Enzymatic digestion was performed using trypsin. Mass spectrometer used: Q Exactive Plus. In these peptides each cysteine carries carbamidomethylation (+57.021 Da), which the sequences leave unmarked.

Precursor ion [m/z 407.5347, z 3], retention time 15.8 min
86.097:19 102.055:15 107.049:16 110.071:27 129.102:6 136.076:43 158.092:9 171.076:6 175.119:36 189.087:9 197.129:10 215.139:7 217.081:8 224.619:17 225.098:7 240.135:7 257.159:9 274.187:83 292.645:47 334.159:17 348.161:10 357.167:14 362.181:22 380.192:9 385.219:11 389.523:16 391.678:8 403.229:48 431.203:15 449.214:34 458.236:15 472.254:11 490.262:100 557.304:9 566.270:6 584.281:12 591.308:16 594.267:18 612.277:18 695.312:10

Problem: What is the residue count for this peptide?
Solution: It has 10 residues.

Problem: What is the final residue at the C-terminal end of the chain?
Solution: Arginine, R.

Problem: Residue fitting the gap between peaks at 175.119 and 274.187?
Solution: For a gap of 99.068, the match is valine (V), with residue mass 99.068.

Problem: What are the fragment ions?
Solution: y(1) 175.12 | y(2) 274.19 | y(3) 403.23 | y(4) 490.26 | y(5) 591.31 | b(3) 380.19 | y(1)-NH3 158.09 | y(2)-NH3 257.16 | y(3)-H2O 385.22 | y(4)-H2O 472.25 | b(3)-H2O 362.18 | b(4)-H2O 449.21 | b(5)-H2O 612.28 | b(6)-H2O++ 357.17 | a(1) 102.06 | a(2) 215.14 | internal TS-H2O 171.08 | internal TS 189.09 | internal SE 217.08 | internal HS 225.10 | imm. L/I 86.10 | imm. H 110.07 | imm. Y 136.08

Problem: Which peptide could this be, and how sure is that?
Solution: ELHSYTSEVR
Confidence: 0.99
Not ruled out: none found

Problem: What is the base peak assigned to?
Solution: Ion: y(4). m/z: 490.262. Corresponds to the last 4 residues (SEVR), charge 1+.